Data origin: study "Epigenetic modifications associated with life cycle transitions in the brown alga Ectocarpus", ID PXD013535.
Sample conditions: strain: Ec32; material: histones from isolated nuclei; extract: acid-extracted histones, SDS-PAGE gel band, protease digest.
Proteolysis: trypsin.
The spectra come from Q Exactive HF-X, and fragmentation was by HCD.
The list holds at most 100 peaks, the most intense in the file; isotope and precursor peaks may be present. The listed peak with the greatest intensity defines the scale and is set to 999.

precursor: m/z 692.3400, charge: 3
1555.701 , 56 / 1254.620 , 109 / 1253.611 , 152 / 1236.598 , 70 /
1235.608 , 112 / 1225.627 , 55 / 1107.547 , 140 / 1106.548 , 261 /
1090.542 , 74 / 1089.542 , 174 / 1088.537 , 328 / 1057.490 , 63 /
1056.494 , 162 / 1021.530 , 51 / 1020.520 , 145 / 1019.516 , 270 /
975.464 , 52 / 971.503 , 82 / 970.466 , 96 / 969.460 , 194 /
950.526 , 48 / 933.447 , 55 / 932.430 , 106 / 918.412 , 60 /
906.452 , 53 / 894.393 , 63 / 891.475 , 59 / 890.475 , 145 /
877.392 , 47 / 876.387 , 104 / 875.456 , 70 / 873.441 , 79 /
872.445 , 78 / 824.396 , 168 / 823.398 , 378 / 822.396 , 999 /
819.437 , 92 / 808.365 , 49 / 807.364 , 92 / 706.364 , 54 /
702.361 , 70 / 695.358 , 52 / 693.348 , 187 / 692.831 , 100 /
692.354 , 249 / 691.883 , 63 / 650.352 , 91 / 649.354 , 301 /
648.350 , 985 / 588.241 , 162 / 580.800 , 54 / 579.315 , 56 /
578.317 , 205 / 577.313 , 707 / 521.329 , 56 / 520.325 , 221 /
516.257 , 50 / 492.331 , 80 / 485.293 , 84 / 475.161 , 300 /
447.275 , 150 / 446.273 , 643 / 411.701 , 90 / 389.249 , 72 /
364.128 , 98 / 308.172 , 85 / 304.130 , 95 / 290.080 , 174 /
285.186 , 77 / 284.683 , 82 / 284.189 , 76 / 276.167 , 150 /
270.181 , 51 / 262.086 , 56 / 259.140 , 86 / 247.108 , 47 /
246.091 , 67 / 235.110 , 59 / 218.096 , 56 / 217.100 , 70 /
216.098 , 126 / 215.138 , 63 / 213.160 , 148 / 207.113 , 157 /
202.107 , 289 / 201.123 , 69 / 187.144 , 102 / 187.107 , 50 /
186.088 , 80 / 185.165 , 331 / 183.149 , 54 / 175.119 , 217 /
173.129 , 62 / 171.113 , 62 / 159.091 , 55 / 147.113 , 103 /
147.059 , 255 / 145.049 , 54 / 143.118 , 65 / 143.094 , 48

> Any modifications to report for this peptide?
Yes, this peptide carries propionamide on C13.

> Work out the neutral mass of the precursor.
2073.998 Da, where the mass equals 3 times (m/z − 1.00728).

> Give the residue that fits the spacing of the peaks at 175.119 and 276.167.
A residue mass of 101.048, that of threonine (T), matches the observed gap of 101.048.

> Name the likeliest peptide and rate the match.
LVGIHPSDAESFC[Propionamide]AMGITR, strong

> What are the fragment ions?
175.12 = y_1 +R, 276.17 = y_2 +T, 389.25 = y_3 +I, 446.27 = y_4 +G, 577.31 = y_5 +M, 648.35 = y_6 +A, 822.40 = y_7 +C[Propionamide], 411.70 = y_7(2+), 969.46 = y_8 +F, 1056.49 = y_9 +S, 1555.70 = y_14, 213.16 = b_2 +LV, 270.18 = b_3 +G, 520.33 = b_5 +IH, 819.44 = b_8 +PSD, 890.48 = b_9 +A, 1019.52 = b_10 +E, 1106.55 = b_11 +S, 1253.61 = b_12 +F, 259.14 = y_2-17, 1088.54 = b_11-18, 1235.61 = b_12-18, 185.17 = a_2, 492.33 = a_5, 1225.63 = a_12, 143.12 = GI-28 internal, 171.11 = GI internal, 187.14 = IT-28 internal, 207.11 = SF-28 internal, 215.14 = IT internal, 218.10 = C[Propionamide]A-28 internal, 235.11 = SF internal, 246.09 = C[Propionamide]A internal, 308.17 = GIH internal, 447.28 = y_4 iso1, 521.33 = b_5 iso1, 578.32 = y_5 iso1, 579.32 = y_5 iso2, 649.35 = y_6 iso1, 650.35 = y_6 iso2, 823.40 = y_7 iso1, 824.40 = y_7 iso2, 891.48 = b_9 iso1, 970.47 = y_8 iso1, 1020.52 = b_10 iso1, 1021.53 = b_10 iso2, 1057.49 = y_9 iso1, 1089.54 = b_11-18 iso1, 1090.54 = b_11-18 iso2, 1107.55 = b_11 iso1, 1254.62 = b_12 iso1